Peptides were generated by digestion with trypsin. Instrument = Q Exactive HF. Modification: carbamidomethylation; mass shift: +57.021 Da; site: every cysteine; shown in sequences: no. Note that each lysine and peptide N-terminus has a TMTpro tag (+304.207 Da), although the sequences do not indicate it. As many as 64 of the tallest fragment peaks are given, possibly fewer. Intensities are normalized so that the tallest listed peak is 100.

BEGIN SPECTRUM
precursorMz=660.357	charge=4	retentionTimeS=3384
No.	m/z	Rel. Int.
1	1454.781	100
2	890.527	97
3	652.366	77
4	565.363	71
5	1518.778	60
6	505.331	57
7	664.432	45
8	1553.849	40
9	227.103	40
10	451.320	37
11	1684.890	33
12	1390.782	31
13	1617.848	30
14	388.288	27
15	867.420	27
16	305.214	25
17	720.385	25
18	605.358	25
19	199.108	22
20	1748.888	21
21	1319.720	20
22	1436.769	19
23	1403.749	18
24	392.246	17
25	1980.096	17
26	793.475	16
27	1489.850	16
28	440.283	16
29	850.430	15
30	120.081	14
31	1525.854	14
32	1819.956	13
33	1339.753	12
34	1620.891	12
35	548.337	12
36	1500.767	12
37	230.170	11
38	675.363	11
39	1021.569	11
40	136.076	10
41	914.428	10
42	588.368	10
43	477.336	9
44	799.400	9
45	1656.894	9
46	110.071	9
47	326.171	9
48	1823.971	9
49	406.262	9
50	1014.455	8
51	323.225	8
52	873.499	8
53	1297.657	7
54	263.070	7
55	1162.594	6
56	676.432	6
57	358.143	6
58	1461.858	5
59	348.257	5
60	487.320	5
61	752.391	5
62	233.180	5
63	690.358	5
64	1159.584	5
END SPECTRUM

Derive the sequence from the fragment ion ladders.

The precursor, m/z 660.357 with charge state 4+, has neutral mass 2637.399 Da.

Start at 19.018 (water plus a proton) and follow the y series from the C-terminus:
y1 451.320: +432.302 = K(+304.21)
y2 565.363: +114.043 = N
y3 664.432: +99.069 = V
y4 793.475: +129.043 = E
y5 890.527: +97.052 = P
y6 1021.569: +131.042 = M
Beyond the last y ion, up to the whole peptide (MH+): 1616.84 = an unassigned stretch

b series, N-terminal end first, starting from the mass of a proton (1.007):
b1 392.246: +391.239 = S with the terminal +304.21
b2 505.331: +113.085 = L/I
b3 652.366: +147.035 = M(+15.99)
b4 799.400: +147.034 = M(+15.99)
b5 914.428: +115.028 = D
b7 1403.749: +489.321 = a gap, perhaps G + K(+304.21)
b8 1518.778: +115.029 = D
b9 1617.848: +99.070 = V
b10 1748.888: +131.040 = M

From these steps alone: SLM(ox)M(ox)D[489.321]DVMPEVNK. L = Leu or Ile.

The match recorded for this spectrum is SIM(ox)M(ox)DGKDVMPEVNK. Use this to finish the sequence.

489.321 = GK(tmtpro) (calculated 489.324)
Total: 2637.400 Da calculated, 2637.399 Da from the precursor.

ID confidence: 99%
Fragment annotation:
ion	m/z
y1	451.320
y2	565.363
y3	664.432
y4	793.475
y5	890.527
y6	1021.569
b1	392.246
b2	505.331
b3	652.366
b4	799.400
b5	914.428
b7	1403.749
b8	1518.778
b9	1617.848
b10	1748.888
y2-NH3	548.337
y5-NH3	873.499
b2-H2O	487.320
b3-CH4SO	588.368
b5-CH4SO	850.430
b7-CH4SO	1339.753
b8-CH4SO	1454.781
b8-H2O	1500.767
b9-CH4SO	1553.849
b10-CH4SO	1684.890
a2	477.336
int PE-CO	199.108
int PE	227.103
int M(ox)D	263.070
int PEV	326.171
int MPE	358.143
int DGK	605.358
int DGKD	720.385
int M(ox)DGK	752.391
cleaved tag	305.214